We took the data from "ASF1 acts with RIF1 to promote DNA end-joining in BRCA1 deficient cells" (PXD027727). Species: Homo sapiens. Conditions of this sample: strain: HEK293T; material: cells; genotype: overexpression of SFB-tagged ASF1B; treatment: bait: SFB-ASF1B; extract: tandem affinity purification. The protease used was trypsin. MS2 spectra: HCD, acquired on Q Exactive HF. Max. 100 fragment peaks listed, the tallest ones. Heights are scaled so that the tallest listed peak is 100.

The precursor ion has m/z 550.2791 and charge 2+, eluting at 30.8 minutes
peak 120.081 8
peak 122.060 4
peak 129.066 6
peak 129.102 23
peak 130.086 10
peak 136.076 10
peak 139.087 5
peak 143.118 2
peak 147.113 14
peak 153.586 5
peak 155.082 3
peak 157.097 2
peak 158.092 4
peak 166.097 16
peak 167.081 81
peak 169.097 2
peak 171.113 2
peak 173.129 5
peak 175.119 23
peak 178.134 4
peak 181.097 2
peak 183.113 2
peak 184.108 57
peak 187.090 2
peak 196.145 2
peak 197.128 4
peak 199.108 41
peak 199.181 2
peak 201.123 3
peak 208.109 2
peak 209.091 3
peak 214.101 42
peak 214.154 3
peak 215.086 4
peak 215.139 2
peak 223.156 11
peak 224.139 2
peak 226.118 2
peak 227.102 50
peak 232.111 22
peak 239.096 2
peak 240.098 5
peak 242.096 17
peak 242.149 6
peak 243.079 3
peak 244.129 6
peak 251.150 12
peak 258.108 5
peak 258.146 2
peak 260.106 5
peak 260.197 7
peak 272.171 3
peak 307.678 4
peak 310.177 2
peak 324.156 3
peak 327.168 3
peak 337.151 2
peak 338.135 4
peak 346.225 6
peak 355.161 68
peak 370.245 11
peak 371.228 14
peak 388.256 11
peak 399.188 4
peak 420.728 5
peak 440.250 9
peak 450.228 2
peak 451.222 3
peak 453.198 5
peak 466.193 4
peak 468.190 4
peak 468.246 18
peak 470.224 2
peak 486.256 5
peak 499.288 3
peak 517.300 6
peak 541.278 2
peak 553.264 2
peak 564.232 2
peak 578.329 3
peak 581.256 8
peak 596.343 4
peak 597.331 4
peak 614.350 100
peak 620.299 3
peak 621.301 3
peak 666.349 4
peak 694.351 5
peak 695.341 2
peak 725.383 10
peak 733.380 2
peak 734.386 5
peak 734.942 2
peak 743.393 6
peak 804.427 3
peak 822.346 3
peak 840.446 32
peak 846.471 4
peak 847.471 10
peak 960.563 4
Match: QMPEPEQLK, probability 0.99
Modified residues: none
Precursor mass error: +5.2 ppm
Matched intensity: 43%
Cleavages seen: 7 of 8
Species: Homo sapiens
Fragment assignments: y5 614.350, internal PEQ 355.161, y7 840.446, y1-H2O 129.102, a2 232.111, internal PEQL 468.246, b2-H2O 242.096, y1 147.113, y3-NH3 371.228, y3-H2O 370.245, y3 388.256, y1-NH3 130.086, y6-H2O 725.383, internal PEPEQ 581.256, y2 260.197, y6 743.393, y4 517.300, internal PEPE 453.198, b2 260.106, y7++ 420.728, b4-H2O 468.190, y5++ 307.678, y5-H2O 596.343, y4-H2O 499.288, b7-H2O 822.346, b2-NH3 243.079, internal PEP 324.156, internal PEQ-H2O 337.151